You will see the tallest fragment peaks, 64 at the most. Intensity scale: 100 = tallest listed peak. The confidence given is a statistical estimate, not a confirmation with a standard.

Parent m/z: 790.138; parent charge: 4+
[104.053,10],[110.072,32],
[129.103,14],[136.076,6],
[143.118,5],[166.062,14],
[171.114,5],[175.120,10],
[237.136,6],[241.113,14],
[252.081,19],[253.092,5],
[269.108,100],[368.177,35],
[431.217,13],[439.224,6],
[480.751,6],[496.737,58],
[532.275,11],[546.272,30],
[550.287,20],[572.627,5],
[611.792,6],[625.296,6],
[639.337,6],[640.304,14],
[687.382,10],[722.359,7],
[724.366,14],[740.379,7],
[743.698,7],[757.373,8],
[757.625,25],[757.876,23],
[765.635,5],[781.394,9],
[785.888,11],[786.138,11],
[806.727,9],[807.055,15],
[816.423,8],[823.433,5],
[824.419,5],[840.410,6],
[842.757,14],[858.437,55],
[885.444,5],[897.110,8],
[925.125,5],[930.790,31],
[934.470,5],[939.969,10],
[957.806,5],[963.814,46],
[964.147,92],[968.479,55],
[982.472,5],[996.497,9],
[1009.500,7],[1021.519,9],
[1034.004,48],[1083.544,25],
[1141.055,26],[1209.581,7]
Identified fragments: 175.120 (y1 +R), 550.287 (y4 +MML), 1021.519 (y8), 858.437 (y14++), 572.627 (y14+++), 939.969 (y15++ +Y), 968.479 (y16++ +G), 1034.004 (y17++ +M), 1083.544 (y18++ +V), 1141.055 (y19++ +D), 1209.581 (y20++ +H), 806.727 (y20+++), 840.410 (y21+++ +T), 897.110 (y23+++ +GL), 930.790 (y24+++ +T), 963.814 (y25+++ +V), 1009.500 (y26+++ +H), 757.373 (y26++++), 269.108 (b2 +MH), 368.177 (b3 +V), 639.337 (b6 +TGL), 740.379 (b7 +T), 439.224 (b8++ +H), 496.737 (b9++ +D), 546.272 (b10++ +V), 611.792 (b11++ +M), 640.304 (b12++ +G), 532.275 (y4-H2O), 241.113 (a2), 785.888 (precursor-NH3++++), 143.118 (GL-CO internal), 171.114 (GL internal), 237.136 (HV internal), 104.053 (imm(M)), 110.072 (imm(H)), 136.076 (imm(Y)), 757.625 (y26++++ isotope), 757.876 (y26++++ 2nd isotope), 786.138 (precursor-NH3++++ isotope), 807.055 (y20+++ isotope), 964.147 (y25+++ isotope)
Top candidate: MHVTGLTHDVMGYPTQRPDEVKDMMLR (almost certain)
Chemical formula: C134H217N39O41S4
Explained intensity: 82%
Bond coverage: 15 of 26
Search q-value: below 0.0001
Protein match: Pyruvate ferredoxin oxidoreductase, alpha subunit, putative (DVU_1945, Q72AP7)
Neutral mass: 3156.523 Da

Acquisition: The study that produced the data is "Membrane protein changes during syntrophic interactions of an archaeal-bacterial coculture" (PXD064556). Species listed for the study: Nitratidesulfovibrio vulgaris str. Hildenborough and Methanococcus maripaludis S2. The proteins underwent trypsin digestion. The mass spectrometer used was Orbitrap Exploris 480, with HCD as the fragmentation method.